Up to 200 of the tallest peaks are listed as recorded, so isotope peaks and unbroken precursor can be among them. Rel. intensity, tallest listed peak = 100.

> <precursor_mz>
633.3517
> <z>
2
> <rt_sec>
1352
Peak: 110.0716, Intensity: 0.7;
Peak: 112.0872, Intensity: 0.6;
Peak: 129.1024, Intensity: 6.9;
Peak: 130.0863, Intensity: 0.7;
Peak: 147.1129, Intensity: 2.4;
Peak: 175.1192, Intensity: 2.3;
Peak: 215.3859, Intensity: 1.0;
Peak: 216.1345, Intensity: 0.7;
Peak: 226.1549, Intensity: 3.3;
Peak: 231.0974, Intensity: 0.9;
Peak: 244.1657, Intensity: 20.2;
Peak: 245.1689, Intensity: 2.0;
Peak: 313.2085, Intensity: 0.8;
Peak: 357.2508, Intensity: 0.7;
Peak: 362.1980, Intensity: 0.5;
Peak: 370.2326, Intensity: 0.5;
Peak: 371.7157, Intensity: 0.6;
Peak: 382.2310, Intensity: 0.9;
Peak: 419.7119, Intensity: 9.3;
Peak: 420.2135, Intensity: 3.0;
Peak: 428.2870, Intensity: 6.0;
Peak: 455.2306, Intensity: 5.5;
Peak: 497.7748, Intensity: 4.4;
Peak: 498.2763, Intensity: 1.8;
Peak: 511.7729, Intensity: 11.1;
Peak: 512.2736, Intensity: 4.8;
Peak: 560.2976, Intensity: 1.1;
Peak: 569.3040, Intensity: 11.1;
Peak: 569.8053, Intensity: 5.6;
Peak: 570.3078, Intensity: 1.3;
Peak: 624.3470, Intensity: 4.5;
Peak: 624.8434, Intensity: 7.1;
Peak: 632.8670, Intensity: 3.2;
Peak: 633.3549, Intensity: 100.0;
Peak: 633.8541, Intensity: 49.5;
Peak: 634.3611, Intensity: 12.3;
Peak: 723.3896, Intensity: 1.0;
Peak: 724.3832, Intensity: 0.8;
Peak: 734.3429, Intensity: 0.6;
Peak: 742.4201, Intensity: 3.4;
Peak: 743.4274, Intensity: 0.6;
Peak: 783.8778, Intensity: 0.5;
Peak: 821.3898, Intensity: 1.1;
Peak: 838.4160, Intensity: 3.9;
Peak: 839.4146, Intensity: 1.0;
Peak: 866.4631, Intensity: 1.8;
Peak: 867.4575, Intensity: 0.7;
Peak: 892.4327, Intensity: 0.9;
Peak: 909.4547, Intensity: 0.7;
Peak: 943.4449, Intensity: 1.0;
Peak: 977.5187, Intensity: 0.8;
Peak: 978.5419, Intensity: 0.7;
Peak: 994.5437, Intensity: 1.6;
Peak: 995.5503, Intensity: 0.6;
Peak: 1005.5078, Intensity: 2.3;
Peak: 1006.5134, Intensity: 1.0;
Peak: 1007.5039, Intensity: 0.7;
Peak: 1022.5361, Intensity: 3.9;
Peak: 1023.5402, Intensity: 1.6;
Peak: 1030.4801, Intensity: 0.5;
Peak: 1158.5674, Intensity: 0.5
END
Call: RRSPPEDAIPK - 0.99
PTMs: none
Calculated mass: 1264.6888 Da
Precursor error: +0.1 ppm
Matched intensity: 86%
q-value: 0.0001
Protein: Regulator of chromosome condensation (Rcc1, Q8VE37)
Location: 9-19
Organism: Mus musculus
Ion assignments:
633.3549  parent(2+)
633.8541  parent(2+)+i
244.1657  y(2)
634.3611  parent(2+)+2i
511.7729  b(9)(2+)
419.7119  b(7)(2+)
624.8434  parent-NH3(2+)
129.1024  y(1)-H2O
428.2870  y(4)
455.2306  b(8)(2+)
512.2736  b(9)(2+)+i
624.3470  parent-H2O(2+)
1022.5361  b(9)
838.4160  b(7)
226.1549  y(2)-H2O
420.2135  b(7)(2+)+i
147.1129  y(1)
1005.5078  b(9)-NH3
245.1689  y(2)+i
866.4631  y(8)
1023.5402  b(9)+i
994.5437  a(9)
821.3898  b(7)-NH3
560.2976  b(10)(2+)
839.4146  b(7)+i
723.3896  b(6)
1006.5134  b(9)-NH3+i
382.2310  b(3)-H2O
892.4327  b(8)-NH3
313.2085  b(2)
909.4547  b(8)
130.0863  y(1)-NH3
357.2508  y(3)
112.0872  R-NH3 immonium
995.5503  a(9)+i
362.1980  b(6)(2+)
Probably co-isolated: RKGEVEEDSKPNGVLSR, 3+, precursor 634.00. Ions: y(1) 175.1192, y(7) 742.4201, b(8) 943.4449, b(9) 1030.4801, b(10) 1158.5674

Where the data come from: Species: Mus musculus. Experimental condition: material: nuclear extract; extract: GFP-trap immunoprecipitate. For digestion, trypsin was used. Precursors were fragmented using HCD; instrument: Q Exactive HF-X.